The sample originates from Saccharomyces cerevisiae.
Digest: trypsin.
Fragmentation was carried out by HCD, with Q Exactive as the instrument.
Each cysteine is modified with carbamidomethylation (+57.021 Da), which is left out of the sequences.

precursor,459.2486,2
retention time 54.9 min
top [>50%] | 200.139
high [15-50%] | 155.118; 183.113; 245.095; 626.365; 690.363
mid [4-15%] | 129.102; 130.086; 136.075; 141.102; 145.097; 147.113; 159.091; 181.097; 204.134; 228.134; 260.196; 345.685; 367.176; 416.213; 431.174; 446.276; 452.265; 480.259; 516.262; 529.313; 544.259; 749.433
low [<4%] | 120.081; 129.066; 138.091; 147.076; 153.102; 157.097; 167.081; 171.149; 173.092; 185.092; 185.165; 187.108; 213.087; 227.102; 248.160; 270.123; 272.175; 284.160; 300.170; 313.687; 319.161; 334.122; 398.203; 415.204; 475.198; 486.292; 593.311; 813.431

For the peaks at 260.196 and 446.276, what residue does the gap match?
With a residue mass of 186.079, tryptophan (W) matches the gap of 186.080.

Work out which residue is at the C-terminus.
Lysine, written K.

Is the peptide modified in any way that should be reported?
Yes. To report: oxidation on M4.

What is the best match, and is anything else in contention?
NIPM[Oxidation]WLK - 99%

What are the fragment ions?
200.14 -> a2+, 626.37 -> y5-CH4SO+, 690.36 -> y5+, 245.10 -> internal PM[Oxidation], 431.17 -> internal PM[Oxidation]W, 446.28 -> y3+, 129.10 -> y1-H2O+, 345.69 -> y5++, 228.13 -> b2+, 159.09 -> immonium W, 147.11 -> y1+, 544.26 -> internal IPM[Oxidation]W, 260.20 -> y2+, 529.31 -> y4-CH4SO+, 130.09 -> y1-NH3+, 593.31 -> y4+, 313.69 -> y5-CH4SO++, 272.18 -> internal WL-CO, 300.17 -> internal WL, 334.12 -> internal M[Oxidation]W

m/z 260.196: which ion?
The signal at m/z 260.196 is annotated y2+: the last 2 residues (LK), charge 1+.

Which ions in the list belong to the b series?
b2.